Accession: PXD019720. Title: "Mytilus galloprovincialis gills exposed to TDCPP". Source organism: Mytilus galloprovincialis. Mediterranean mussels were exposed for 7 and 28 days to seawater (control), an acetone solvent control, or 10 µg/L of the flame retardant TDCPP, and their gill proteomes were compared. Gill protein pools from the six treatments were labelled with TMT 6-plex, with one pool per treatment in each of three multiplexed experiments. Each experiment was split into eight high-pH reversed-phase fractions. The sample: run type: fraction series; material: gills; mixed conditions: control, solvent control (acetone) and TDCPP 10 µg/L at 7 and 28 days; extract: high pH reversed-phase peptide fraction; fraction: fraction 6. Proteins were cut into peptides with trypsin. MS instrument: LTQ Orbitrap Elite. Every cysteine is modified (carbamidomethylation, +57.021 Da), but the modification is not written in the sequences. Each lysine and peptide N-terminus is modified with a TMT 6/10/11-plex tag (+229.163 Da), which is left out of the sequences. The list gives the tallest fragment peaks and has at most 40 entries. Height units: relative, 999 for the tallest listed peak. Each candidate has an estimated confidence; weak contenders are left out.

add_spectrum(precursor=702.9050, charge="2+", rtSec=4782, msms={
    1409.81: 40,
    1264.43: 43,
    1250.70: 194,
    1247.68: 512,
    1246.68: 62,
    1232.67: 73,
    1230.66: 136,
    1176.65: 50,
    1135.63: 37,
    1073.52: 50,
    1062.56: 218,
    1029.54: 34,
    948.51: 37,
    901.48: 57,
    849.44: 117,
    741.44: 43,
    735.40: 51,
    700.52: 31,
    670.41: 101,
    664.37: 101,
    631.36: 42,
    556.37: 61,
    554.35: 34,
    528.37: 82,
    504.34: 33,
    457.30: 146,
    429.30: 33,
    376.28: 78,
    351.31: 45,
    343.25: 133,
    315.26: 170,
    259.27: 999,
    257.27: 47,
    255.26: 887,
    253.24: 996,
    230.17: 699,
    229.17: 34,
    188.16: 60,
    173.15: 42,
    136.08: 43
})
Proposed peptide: INVNACQK [almost certain]
Modifications: only the fixed ones | Calculated mass: 1403.7961 Da | Error: -0.4 ppm | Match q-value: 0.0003 | Protein match: OTU domain-containing protein (MGAL_10B059313, A0A8B6EVV0) | Location: 791-798 | Observed mass: 1403.795 Da | Stretches of unproven order: none
Assigned peaks: cleaved tag 230.17, y7 1062.56, a1 315.26, b2 457.30, b1 343.25, y5 849.44, b4 670.41, y3 664.37, a3 528.37, y1 376.28, b3 556.37, b6 901.48, y4 735.40, b5 741.44, y6 948.51, b7 1029.54, a2 429.30, y2 504.34